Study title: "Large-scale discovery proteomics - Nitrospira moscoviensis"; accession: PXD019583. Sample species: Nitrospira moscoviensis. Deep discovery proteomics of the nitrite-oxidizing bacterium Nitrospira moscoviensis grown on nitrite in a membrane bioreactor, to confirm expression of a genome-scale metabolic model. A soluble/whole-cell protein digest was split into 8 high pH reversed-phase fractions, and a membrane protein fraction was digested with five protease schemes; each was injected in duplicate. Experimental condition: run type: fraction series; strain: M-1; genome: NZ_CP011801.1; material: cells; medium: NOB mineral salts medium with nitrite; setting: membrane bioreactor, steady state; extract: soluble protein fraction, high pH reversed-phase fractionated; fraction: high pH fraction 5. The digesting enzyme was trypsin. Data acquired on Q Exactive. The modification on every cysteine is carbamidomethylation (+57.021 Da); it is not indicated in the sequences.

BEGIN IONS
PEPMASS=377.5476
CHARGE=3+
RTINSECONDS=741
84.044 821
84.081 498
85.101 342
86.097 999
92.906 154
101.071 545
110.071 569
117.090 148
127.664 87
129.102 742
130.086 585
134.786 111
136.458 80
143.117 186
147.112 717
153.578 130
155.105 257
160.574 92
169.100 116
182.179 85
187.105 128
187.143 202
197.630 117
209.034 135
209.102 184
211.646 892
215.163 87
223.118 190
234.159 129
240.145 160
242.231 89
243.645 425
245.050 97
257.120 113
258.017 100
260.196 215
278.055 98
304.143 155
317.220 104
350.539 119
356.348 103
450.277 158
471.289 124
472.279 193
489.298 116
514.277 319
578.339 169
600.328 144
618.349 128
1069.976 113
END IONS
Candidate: M(+15.99)RPLQQTIK
Confidence: 99%
Modifications: oxidation on M1; Elemental formula: C48H87N15O14S; Monoisotopic mass: 1129.6278 Da; Matched intensity: 53%; Bond coverage: 5 of 8; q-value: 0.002; Protein's organism: Nitrospira moscoviensis; Measured neutral mass: 1129.621 Da
Peak assignments: 86.097 imm. L/I, 84.044 imm. Q-NH3, 129.102 y1-H2O+, 147.112 y1+, 130.086 y1-NH3+, 101.071 imm. Q, 84.081 imm. K-NH3, 514.277 b4+, 260.196 y2+, 472.279 y4-NH3+, 578.339 b5-CH4SO+, 240.145 b2-CH4SO+, 450.277 b4-CH4SO+, 304.143 b2+, 600.328 y5-NH3+, 471.289 y4-H2O+, 489.298 y4+